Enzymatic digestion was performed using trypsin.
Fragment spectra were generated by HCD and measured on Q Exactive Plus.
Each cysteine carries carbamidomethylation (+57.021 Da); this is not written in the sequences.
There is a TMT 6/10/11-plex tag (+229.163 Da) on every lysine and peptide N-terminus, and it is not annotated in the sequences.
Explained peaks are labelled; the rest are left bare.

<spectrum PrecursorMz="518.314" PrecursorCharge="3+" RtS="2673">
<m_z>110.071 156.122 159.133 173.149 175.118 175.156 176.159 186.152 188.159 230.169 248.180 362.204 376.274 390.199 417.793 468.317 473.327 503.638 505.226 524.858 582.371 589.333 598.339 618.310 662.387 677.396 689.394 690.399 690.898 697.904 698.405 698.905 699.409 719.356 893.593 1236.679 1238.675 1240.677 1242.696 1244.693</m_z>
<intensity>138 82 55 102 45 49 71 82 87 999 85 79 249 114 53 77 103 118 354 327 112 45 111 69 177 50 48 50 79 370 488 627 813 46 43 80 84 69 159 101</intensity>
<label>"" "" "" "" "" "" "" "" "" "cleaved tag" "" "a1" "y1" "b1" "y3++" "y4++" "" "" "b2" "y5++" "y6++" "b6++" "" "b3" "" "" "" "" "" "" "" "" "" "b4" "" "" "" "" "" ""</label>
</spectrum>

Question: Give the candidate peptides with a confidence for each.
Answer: CDLTTKK
Reliability: 99%

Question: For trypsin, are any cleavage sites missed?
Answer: Yes, 1; the enzyme did not cut after K6.